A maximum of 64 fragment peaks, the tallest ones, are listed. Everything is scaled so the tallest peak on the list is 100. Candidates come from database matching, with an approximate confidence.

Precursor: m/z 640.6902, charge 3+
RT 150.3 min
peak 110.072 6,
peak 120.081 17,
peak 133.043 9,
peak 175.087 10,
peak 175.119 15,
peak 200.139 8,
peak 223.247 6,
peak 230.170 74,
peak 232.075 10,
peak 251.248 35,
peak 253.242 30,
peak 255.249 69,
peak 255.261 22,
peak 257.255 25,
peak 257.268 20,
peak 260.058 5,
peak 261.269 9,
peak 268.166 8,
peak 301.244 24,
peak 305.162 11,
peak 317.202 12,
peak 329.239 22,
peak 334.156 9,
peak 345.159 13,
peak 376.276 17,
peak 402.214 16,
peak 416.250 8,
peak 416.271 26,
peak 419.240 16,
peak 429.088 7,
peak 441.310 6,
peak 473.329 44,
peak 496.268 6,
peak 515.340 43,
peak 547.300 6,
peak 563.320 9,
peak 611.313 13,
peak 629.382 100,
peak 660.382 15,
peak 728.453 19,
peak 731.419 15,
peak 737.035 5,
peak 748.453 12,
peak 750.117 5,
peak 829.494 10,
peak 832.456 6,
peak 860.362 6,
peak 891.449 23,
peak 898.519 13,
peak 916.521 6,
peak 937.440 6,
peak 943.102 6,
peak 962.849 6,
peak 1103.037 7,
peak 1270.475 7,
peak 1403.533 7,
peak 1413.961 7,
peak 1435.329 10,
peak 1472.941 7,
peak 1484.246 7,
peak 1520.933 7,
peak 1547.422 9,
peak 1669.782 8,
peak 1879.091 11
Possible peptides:
  [+229.1629]-SVVNVTSLC[+57.0215]ALQPFR	99%
Mods: a TMT 6/10/11-plex tag on the N-terminus and carbamidomethylation on C9
Elemental formula: C82[13C]4H143N22[15N]O24S
Monoisotopic mass: 1919.0502 Da
Precursor mass error: -0.7 ppm
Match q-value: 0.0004
Protein's organism: Cyprinodon variegatus
Peaks accounted for:
* 120.081 = imm. F
* 133.043 = imm. C(cam)
* 175.119 = y(1)
* 230.170 = intact tag
* 305.162 = y(2)-17
* 317.202 = b(1)
* 345.159 = int(LC[+57.0215]A)
* 402.214 = y(3)-17
* 416.271 = b(2)
* 419.240 = y(3)
* 515.340 = b(3)
* 547.300 = y(4)
* 629.382 = b(4)
* 660.382 = y(5)
* 728.453 = b(5)
* 731.419 = y(6)
* 829.494 = b(6)
* 891.449 = y(7)
* 898.519 = b(7)-18
* 916.521 = b(7)

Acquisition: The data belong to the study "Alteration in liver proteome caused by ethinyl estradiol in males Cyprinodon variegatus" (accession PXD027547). Sample from Cyprinodon variegatus. The sample: run type: fraction series; material: liver; sex: male; TMT mix: 5 ethinyl estradiol 100 ng/L pools and 5 solvent control (DMSO) pools; time: 7 days exposure. The proteins underwent trypsin digestion. MS/MS acquired on LTQ Orbitrap Elite.